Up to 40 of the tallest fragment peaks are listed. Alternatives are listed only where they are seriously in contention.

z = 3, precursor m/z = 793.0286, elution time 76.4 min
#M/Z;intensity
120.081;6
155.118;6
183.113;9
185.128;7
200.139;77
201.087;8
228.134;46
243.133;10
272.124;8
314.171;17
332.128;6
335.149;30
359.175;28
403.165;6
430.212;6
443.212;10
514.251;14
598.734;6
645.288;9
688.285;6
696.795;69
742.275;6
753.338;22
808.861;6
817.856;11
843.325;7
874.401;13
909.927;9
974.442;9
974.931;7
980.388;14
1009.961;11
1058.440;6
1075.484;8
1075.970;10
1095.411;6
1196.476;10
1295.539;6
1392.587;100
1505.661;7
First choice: NLMAEALEIPVTDHTYEDC[Carbamidomethyl]R
Probability: 0.99
Monoisotopic mass: 2376.0726 Da; Bond coverage: 15 of 19; Protein match: Lysophosphatidylcholine acyltransferase 2 (Lpcat2, P0C1Q3); Stretches of unproven order: N1-L2, Y16-D18, C19-R20
Matched peaks: 335.149 [y2], 742.275 [y5], 843.325 [y6], 980.388 [y7], 1095.411 [y8], 1196.476 [y9], 598.734 [y9++], 1295.539 [y10], 1392.587 [y11], 696.795 [y11++], 1505.661 [y12], 753.338 [y12++], 817.856 [y13++], 874.401 [y14++], 909.927 [y15++], 974.442 [y16++], 1009.961 [y17++], 1075.484 [y18++], 228.134 [b2], 359.175 [b3], 430.212 [b4], 688.285 [y11-NH3++], 808.861 [y13-H2O++], 200.139 [a2], 185.128 [internal AL], 201.087 [internal AE], 243.133 [internal LE], 272.124 [internal AEA], 314.171 [internal EAL], 332.128 [internal MAE], 403.165 [internal MAEA], 443.212 [internal EALE]

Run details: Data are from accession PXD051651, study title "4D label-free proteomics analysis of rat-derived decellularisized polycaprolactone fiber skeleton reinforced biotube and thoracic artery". The sample is from Rattus norvegicus. The sample: material: decellularized polycaprolactone fiber reinforced biotube. The proteins had been digested by trypsin. Tandem mass spectra were obtained on Orbitrap Fusion by means of HCD fragmentation.